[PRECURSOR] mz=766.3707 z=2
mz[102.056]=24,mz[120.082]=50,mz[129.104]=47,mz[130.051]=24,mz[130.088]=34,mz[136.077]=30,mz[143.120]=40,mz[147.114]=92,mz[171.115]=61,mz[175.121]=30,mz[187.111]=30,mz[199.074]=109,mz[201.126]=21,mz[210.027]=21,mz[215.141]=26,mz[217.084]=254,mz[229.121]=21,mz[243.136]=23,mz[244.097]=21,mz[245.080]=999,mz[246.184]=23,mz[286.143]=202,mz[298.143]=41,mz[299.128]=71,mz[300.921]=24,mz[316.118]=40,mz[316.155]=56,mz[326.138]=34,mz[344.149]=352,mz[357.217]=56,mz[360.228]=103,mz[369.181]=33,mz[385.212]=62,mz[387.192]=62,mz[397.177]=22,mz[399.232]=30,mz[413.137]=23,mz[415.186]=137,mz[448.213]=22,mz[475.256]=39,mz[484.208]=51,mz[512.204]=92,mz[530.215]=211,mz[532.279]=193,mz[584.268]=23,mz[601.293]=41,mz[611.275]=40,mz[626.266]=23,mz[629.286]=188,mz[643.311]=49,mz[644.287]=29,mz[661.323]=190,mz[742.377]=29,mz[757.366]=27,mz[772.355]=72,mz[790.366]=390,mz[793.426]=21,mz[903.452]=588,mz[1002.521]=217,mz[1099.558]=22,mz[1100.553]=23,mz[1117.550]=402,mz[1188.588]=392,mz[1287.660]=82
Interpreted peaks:
147.11,y1
246.18,y2
360.23,y3
475.26,y4
532.28,y5
661.32,y6
790.37,y7
903.45,y8
1002.52,y9
1117.55,y10
1188.59,y11
1287.66,y12
245.08,b2
344.15,b3
415.19,b4
530.22,b5
629.29,b6
742.38,b7
129.10,y1-18
130.09,y1-17
643.31,y6-18
772.36,y7-18
326.14,b3-18
397.18,b4-18
512.20,b5-18
611.28,b6-18
217.08,a2
316.16,a3
387.19,a4
601.29,a6
757.37,precursor-18(2+)
143.12,internal VA-28
171.12,internal VA
201.13,internal EV-28
215.14,internal IE-28
229.12,internal EV
243.14,internal IE
286.14,internal VAD
316.12,internal EEG
385.21,internal VADV
399.23,internal ADVI
102.06,immonium E
Plausible peptides:
  N[+0.9840]EVADVIEEGDNVK, 0.99
Monoisotopic mass: 1530.7049 Da | Mass error: +14.3 ppm | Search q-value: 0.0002 | Organism: Leuconostoc gelidum | Precursor neutral mass: 1530.727 Da | Residues the ladder does not order: N1-E2

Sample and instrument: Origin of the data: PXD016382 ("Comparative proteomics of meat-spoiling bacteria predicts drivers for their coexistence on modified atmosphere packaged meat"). The sample: material: bacterial cells; medium: meat simulation medium; time: exponential growth phase. Peptides were generated by digestion with trypsin. Mass spectrometer Q Exactive HF-X, fragmentation HCD.